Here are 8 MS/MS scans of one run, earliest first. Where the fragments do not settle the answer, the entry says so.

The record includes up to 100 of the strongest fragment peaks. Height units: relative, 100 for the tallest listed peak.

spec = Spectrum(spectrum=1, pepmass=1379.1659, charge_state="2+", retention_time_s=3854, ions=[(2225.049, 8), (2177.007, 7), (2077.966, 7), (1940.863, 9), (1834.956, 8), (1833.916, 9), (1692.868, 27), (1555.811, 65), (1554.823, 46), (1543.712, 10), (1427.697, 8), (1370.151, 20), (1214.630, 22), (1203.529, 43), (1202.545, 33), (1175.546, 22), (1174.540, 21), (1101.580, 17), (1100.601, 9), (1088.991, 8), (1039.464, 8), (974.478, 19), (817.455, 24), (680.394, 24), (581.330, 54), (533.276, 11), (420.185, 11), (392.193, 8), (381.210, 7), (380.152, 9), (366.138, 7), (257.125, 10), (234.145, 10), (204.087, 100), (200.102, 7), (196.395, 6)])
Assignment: AQGYISMGDAAHPKDNPWHVSLFSK selected as M+1 90%; or AQGYISMGDAAHPKDN[Deamidated]PWHVSLFSK 10%
A deamidated peptide is hard to tell from a heavier isotope of the unmodified one.
Matched intensity: 44% | Protein: Uncharacterized protein (DPMN_121836, A0A9D4GNJ1) | Stretches of unproven order: A1-Q2, S6-D9, A10-H12, P13-K14, P17-W18, S21-L22, S24-K25
Marked peaks (first sequence): y5 = 581.330, y13 = 1554.823, b12 = 1202.545, y6 = 680.394, y7 = 817.455, y10 = 1214.630, precursor-NH3++ = 1370.151, b5 = 533.276, b4 = 420.185, y2 = 234.145, b3 = 257.125, y9 = 1100.601, y16 = 1833.916, b14 = 1427.697, a4 = 392.193, y3 = 381.210, b2 = 200.102

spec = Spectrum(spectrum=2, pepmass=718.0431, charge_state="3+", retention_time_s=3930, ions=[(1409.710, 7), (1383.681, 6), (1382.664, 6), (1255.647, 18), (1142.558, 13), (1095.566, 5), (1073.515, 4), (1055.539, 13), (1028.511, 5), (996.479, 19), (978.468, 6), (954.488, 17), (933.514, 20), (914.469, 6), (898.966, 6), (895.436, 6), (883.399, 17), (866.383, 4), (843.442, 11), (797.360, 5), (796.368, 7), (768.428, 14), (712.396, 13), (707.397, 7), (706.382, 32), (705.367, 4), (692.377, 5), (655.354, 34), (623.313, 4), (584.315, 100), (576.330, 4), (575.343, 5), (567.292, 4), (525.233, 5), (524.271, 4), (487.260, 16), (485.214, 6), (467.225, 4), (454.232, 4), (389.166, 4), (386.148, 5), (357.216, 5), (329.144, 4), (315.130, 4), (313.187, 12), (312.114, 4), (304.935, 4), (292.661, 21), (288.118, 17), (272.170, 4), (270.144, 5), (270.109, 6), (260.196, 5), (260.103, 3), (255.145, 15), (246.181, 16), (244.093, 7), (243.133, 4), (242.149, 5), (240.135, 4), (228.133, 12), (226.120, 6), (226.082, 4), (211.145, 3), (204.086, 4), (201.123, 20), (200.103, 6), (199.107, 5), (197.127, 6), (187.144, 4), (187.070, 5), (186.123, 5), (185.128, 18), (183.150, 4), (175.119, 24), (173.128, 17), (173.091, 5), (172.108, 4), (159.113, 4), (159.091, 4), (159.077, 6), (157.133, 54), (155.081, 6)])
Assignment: SLPSHTMEIVTGELAPGSAPR selected as M+2 90%
Matched intensity: 58% | Protein: Fibronectin type-III domain-containing protein (DPMN_105112, A0A9D4HCR4) | Stretches of unproven order: S1-L2, P3-T6, M7-E8, G12-E13, G17-S18
Marked peaks: y6 = 584.315, int(LA-CO) = 157.133, y7 = 655.354, y1 = 175.119, y6++ = 292.661, b2 = 201.123, b9 = 996.479, int(LA) = 185.128, y10 = 954.488, int(TGE) = 288.118, a2 = 173.128, b8 = 883.399, y5 = 487.260, y2-NH3 = 255.145, y8 = 768.428, y11 = 1055.539, int(TG) = 159.077, int(PG) = 155.081, b9-H2O = 978.468, b13 = 1382.664, int(TGE-H2O) = 270.109, int(APG) = 226.120, b18-H2O++ = 895.436, int(GE) = 187.070, y6-NH3 = 567.292, y3++ = 172.108, y2 = 272.170, int(EI) = 243.133, int(LP-CO) = 183.150, b6 = 623.313, int(LP) = 211.145

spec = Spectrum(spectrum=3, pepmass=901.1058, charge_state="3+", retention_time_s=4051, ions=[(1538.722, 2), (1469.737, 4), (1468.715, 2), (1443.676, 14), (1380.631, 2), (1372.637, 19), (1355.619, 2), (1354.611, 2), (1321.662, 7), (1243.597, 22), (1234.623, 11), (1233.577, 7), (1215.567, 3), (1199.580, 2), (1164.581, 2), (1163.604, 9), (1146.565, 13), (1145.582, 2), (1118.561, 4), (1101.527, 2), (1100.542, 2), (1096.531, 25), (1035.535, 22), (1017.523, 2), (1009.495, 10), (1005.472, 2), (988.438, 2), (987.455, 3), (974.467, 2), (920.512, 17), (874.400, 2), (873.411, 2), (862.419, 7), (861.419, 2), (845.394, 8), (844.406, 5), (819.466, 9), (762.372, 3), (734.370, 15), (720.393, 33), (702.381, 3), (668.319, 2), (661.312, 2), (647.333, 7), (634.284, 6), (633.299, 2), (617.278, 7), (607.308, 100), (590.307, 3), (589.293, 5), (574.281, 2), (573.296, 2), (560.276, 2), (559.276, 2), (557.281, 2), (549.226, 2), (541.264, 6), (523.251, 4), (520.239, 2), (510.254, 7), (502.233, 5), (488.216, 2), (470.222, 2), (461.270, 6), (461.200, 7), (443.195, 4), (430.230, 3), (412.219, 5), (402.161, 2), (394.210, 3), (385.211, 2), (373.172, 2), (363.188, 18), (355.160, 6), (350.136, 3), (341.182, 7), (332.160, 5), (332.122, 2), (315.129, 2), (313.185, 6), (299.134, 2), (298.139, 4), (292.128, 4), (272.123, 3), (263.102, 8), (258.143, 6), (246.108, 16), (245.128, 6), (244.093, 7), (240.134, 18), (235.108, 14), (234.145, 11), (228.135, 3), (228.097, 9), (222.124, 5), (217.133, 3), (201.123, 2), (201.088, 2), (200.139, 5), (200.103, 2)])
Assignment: EK[Carboxymethyl]GFNKENIDFSAQDTVLPFSEK 70%; or other 30%
Marked peaks: y5 = 607.308, y6 = 720.393, b19++ = 1096.531, y9 = 1035.535, y3 = 363.188, y8 = 920.512, int(FS) = 235.108, y10-NH3 = 1146.565, y11 = 1234.623, y10 = 1163.604, y7 = 819.466, int(DF) = 263.102, b10 = 1233.577, int(PFSE) = 461.200, y4 = 510.254, int(EN) = 244.093, y12 = 1321.662, int(PF) = 245.128, y2-H2O = 258.143, b3-H2O = 355.160, b5 = 634.284, int(PFS) = 332.160, y5-H2O = 589.293, b4-H2O = 502.233, int(NI-CO) = 200.139, b2-H2O = 298.139, b9 = 1118.561, b10-H2O = 1215.567, int(PF-CO) = 217.133, int(NI) = 228.135, b8-H2O = 987.455, int(DFS) = 350.136, b6 = 762.372, y6-H2O = 702.381, y10-H2O++ = 573.296, int(SAQD) = 402.161, b9-NH3 = 1101.527, b7-H2O = 873.411, int(AQ) = 200.103, b4 = 520.239, y13 = 1468.715, b11 = 1380.631, int(AQD) = 315.129, int(TV) = 201.123, b7-NH3 = 874.400, b8-NH3 = 988.438, y9-H2O = 1017.523, b8 = 1005.472, b13 = 1538.722, b9-H2O = 1100.542, b3 = 373.172, y10-H2O = 1145.582, int(DFS-H2O) = 332.122

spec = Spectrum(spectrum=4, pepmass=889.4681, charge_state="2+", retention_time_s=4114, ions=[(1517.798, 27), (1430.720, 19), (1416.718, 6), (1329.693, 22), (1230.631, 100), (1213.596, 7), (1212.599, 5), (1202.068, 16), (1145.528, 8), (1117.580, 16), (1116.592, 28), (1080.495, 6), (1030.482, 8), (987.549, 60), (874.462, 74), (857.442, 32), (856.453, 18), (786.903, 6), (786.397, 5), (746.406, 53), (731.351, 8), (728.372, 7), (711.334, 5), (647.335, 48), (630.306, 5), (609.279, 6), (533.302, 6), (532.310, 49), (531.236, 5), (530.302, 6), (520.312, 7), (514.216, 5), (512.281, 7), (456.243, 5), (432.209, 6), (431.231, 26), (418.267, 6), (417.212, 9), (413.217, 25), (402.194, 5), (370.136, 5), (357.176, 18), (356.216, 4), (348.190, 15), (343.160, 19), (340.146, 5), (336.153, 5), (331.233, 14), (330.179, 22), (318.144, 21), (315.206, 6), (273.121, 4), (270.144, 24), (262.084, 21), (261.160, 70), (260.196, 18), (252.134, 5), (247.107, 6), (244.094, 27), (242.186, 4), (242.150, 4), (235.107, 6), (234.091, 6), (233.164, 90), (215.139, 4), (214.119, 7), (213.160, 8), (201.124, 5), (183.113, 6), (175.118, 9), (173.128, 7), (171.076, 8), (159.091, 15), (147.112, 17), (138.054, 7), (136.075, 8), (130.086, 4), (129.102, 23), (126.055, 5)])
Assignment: LFSTVNEIQVDNSALK 75%; or other 25%
Marked peaks: y11 = 1230.631, a2 = 233.164, y8 = 874.462, b2 = 261.160, y9 = 987.549, y7 = 746.406, y5 = 532.310, y6 = 647.335, y8-NH3 = 857.442, y10 = 1116.592, int(NE) = 244.094, y14 = 1517.798, b4-H2O = 431.231, y1-H2O = 129.102, b3-H2O = 330.179, y12 = 1329.693, int(FST-H2O) = 318.144, int(VNE) = 343.160, y2 = 260.196, int(NEI) = 357.176, y8-H2O = 856.453, y1 = 147.112, b3 = 348.190, y3 = 331.233, y11-NH3 = 1213.596, int(TV-CO) = 173.128, int(VN) = 214.119, b5-H2O = 530.302, int(TV-H2O) = 183.113, y4 = 418.267, int(FS) = 235.107, y11-H2O = 1212.599, int(TV) = 201.124, y6-NH3 = 630.306, int(FST) = 336.153, int(VNEI) = 456.243, y1-NH3 = 130.086, int(NSA) = 273.121, int(IQ) = 242.150, y2-H2O = 242.186

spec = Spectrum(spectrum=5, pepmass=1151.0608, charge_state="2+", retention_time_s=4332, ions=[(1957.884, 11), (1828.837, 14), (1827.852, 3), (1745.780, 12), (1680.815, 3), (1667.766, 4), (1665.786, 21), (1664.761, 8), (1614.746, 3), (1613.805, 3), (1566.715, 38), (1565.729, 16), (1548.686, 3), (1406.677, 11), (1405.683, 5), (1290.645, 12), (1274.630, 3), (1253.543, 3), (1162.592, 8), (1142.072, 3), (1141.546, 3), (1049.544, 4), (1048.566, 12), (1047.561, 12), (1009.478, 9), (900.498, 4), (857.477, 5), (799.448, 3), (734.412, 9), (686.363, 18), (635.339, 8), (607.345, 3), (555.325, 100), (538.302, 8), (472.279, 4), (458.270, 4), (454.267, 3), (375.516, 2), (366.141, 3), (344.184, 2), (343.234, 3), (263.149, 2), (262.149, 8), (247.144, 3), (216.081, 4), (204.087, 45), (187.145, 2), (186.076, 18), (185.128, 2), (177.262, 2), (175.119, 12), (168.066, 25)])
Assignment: KTLEYVC[Carbamidomethyl]DQDFTLMPPVSR selected as M+2 60%; or KTLEYVC[Carbamidomethyl]DQ[Deamidated]DFTLMPPVSR selected as M+1 35%
A deamidated peptide is hard to tell from a heavier isotope of the unmodified one.
Protein: C3/C5 convertase (DPMN_149684, A0A9D4J5J2)
Marked peaks (first sequence): y5 = 555.325, y6 = 686.363, y13 = 1565.729, y9 13C = 1048.566, y9 = 1047.561, y1 = 175.119, y11 = 1290.645, y12 13C = 1406.677, b6 = 734.412, b8 = 1009.478, y5-NH3 = 538.302, y2 = 262.149, y14 = 1664.761, y10 = 1162.592, b5 = 635.339, y12 = 1405.683, y4 = 458.270, b4 = 472.279, y8 = 900.498, y7 = 799.448, y15 = 1827.852, precursor-NH3++ = 1141.546, a5 = 607.345, y13-NH3 = 1548.686, b3 = 343.234, b4-H2O = 454.267, int(TLE) = 344.184

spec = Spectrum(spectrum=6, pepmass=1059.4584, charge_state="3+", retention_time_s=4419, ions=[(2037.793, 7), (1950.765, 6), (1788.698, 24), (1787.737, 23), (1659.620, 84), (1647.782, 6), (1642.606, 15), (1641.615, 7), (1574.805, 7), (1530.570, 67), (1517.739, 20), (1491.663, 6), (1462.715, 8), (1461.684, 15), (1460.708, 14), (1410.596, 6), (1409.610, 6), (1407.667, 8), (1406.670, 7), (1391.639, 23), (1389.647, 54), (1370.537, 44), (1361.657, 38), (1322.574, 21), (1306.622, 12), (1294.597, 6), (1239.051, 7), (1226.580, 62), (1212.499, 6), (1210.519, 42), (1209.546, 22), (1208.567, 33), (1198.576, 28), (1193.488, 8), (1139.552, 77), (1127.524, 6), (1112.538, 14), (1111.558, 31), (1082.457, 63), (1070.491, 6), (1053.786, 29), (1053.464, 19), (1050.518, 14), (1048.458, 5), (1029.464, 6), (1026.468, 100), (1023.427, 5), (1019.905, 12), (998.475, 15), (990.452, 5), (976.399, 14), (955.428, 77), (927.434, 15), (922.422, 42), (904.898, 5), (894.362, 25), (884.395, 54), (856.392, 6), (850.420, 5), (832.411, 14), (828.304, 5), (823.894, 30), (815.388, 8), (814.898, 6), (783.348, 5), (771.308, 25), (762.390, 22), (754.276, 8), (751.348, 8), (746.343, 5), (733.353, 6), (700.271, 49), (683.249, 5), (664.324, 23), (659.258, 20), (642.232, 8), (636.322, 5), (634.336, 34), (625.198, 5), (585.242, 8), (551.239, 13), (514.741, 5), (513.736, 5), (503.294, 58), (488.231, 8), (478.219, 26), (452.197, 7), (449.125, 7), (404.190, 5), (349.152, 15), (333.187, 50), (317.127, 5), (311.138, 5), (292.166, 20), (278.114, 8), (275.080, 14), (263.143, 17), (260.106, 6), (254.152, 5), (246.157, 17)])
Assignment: C[Pyro-carbamidomethyl]AVRDDALAALSYKEC[Carbamidomethyl]C[Carbamidomethyl]QC[Carbamidomethyl]C[Carbamidomethyl]QMGLSAR 70%; or other 30%
Marked peaks: b10 = 1026.468, y13 = 1659.620, b11 = 1139.552, b9 = 955.428, y12 = 1530.570, y9 = 1082.457, b12 = 1226.580, y5 = 503.294, b8 = 884.395, b13 = 1389.647, y3 = 333.187, b6 = 700.271, y11 = 1370.537, y10 = 1210.519, y8 = 922.422, a13 = 1361.657, y6 = 634.336, b12-H2O = 1208.567, a11 = 1111.558, b15++ = 823.894, precursor-NH3+++ = 1053.786, b9++ = 478.219, y14++ = 894.362, b7 = 771.308, b12-NH3 = 1209.546, y7 = 762.390, b14 = 1517.739, int(YK) = 292.166, precursor-H2O+++ = 1053.464, y2 = 246.157, a9 = 927.434, y13-NH3 = 1642.606, a10 = 998.475, y10-NH3 = 1193.488, b5 = 585.242, b7-NH3 = 754.276, b15-NH3++ = 815.388, y16 = 2037.793, int(C[Carbamidomethyl]C[Carbamidomethyl]Q) = 449.125, y21++ = 1239.051, y13-H2O = 1641.615, int(QM) = 260.106, b15-H2O++ = 814.898, a8 = 856.392, y15 = 1950.765, b6-NH3 = 683.249, int(QMG) = 317.127, b10++ = 513.736

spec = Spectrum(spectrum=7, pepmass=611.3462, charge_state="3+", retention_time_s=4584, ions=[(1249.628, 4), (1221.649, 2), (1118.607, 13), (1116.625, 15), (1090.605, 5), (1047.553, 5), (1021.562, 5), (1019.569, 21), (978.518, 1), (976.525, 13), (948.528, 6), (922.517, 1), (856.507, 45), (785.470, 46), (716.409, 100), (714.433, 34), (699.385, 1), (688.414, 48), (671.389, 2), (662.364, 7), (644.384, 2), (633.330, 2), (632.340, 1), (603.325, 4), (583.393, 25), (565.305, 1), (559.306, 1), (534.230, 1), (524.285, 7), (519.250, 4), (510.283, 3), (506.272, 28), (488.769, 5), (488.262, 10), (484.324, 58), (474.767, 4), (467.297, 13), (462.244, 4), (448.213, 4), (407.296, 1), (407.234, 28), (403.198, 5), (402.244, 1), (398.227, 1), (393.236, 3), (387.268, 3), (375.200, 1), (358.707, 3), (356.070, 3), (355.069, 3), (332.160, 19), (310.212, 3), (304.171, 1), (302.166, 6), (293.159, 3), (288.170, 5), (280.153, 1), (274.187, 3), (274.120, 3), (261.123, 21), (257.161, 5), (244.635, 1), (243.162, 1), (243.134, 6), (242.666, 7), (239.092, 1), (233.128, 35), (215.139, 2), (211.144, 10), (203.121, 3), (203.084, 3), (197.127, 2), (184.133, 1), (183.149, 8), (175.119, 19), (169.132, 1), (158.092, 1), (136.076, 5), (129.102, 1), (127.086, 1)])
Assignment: no confident match

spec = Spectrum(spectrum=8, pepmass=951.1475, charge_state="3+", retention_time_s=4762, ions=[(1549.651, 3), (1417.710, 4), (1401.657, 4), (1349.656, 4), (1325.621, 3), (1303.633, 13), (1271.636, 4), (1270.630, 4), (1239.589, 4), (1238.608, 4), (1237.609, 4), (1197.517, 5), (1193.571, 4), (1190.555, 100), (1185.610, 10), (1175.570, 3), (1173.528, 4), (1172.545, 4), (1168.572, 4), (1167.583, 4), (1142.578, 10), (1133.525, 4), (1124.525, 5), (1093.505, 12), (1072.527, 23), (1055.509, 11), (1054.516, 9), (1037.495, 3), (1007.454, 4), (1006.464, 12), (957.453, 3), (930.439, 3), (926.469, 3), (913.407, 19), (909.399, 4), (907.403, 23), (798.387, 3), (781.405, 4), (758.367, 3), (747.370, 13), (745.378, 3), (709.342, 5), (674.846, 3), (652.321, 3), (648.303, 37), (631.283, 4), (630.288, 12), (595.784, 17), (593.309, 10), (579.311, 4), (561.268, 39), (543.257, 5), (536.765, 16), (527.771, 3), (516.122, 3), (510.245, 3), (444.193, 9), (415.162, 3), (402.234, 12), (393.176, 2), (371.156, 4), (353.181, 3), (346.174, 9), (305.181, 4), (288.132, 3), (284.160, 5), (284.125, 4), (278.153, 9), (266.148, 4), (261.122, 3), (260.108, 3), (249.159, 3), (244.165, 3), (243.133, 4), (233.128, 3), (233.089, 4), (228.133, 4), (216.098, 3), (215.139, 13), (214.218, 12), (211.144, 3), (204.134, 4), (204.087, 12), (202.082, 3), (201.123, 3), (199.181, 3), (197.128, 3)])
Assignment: EISQEK[Carbamyl]KDAIYSILPSVC[Carbamidomethyl]VSPADMK 75%; or EISQEKK[Carbamyl]DAIYSILPSVC[Carbamidomethyl]VSPADMK 15%
Positional isomers that this scan does not fully resolve.
Protein: Uncharacterized protein (DPMN_145644, A0A9D4J1D9)
Marked peaks (first sequence): y11 = 1190.555, y5 = 561.268, y6 = 648.303, y8 = 907.403, b9 = 1072.527, y11++ = 595.784, b9++ = 536.765, a2 = 215.139, y12 = 1303.633, y7 = 747.370, y10 = 1093.505, y6-H2O = 630.288, y9 = 1006.464, b9-NH3 = 1055.509, b10 = 1185.610, b10++ = 593.309, y2 = 278.153, int(PSVC[Carbamidomethyl]) = 444.193, b9-H2O = 1054.516, int(PSV) = 284.160, y5-H2O = 543.257, b12-H2O++ = 709.342, int(PSV-H2O) = 266.148, b2 = 243.133, y11-NH3 = 1173.528, b10-NH3 = 1168.572, int(PAD) = 284.125, int(SPAD) = 371.156, y6-NH3 = 631.283, y11-H2O = 1172.545, b10-H2O = 1167.583, b12-H2O = 1417.710, y12++ = 652.321, int(PADM) = 415.162, int(IS) = 201.123, int(LP) = 211.144, b11++ = 674.846, b9-H2O++ = 527.771, int(SQ) = 216.098, b6 = 758.367, int(VC[Carbamidomethyl]) = 260.108, y2-NH3 = 261.122, y3 = 393.176

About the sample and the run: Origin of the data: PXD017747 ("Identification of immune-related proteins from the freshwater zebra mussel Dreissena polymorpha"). The material is from Dreissena polymorpha. Protease: trypsin. Which instrument? Q Exactive HF.